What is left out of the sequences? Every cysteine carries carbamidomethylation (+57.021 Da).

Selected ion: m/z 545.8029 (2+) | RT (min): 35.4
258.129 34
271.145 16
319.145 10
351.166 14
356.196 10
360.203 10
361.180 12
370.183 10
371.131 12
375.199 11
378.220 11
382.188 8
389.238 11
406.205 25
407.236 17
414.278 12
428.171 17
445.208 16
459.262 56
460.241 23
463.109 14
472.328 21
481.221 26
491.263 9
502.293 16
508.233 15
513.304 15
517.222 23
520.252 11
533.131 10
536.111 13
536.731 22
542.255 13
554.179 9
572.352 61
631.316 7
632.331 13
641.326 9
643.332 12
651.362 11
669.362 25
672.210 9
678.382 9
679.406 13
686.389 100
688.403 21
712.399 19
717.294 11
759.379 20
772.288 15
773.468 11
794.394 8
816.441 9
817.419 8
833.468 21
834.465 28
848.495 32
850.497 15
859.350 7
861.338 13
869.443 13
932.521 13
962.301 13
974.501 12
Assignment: SAVFNLAVGGR, 99%
Chemical formula: C48H79N15O14; Calculated monoisotopic mass: 1089.5931 Da; Precursor error: -1.7 ppm; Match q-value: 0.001; Taxon: Caulobacter vibrioides; Precursor neutral mass: 1089.591 Da; Order not shown by the fragments: A7-R11
Identified fragments:
686.39  y7
572.35  y6
459.26  y5
669.36  y7-NH3
833.47  y8
502.29  y10^2
932.52  y9
632.33  b6
375.20  internal FNL
816.44  y8-NH3

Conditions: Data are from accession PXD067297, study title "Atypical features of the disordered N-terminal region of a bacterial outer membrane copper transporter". The analysed material came from Caulobacter vibrioides NA1000. Conditions of this sample: strain: NA1000; medium: PYE. enzyme=trypsin. Data were collected on timsTOF Pro.